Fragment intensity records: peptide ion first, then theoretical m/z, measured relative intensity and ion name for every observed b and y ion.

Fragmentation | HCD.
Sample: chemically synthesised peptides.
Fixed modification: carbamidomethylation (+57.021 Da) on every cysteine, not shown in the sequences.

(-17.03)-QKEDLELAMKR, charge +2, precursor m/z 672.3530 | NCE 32
175.119 (0.50) y(1)
240.134 (0.61) b(2)
303.214 (0.18) y(2)
369.177 (0.34) b(3)
430.755 (0.04) y(7)++
434.254 (0.33) y(3)
484.204 (0.66) b(4)
488.268 (0.11) y(8)++
505.292 (0.80) y(4)
552.790 (0.12) y(9)++
597.288 (0.21) b(5)
616.837 (0.04) y(10)++
618.376 (0.95) y(5)
726.330 (0.15) b(6)
747.418 (1.00) y(6)
839.415 (0.07) b(7)
860.502 (0.59) y(7)
910.452 (0.05) b(8)
975.529 (0.48) y(8)
1104.572 (0.36) y(9)
1169.587 (0.03) b(10)

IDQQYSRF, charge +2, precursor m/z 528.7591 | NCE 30
166.086 (0.77) y(1)
229.118 (0.31) b(2)
322.187 (0.15) y(2)
357.177 (0.19) b(3)
409.219 (0.45) y(3)
414.704 (0.20) y(6)++
446.220 (0.22) b(7)++
572.283 (0.76) y(4)
700.341 (0.70) y(5)
828.400 (0.53) y(6)
891.432 (0.12) b(7)
943.427 (1.00) y(7)

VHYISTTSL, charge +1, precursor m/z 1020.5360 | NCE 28
237.135 (0.35) b(2)
400.198 (1.00) b(3)
513.282 (0.42) b(4)
600.314 (0.26) b(5)
701.362 (0.16) b(6)
784.409 (0.35) y(7)
802.409 (0.10) b(7)
889.441 (0.14) b(8)
921.468 (0.12) y(8)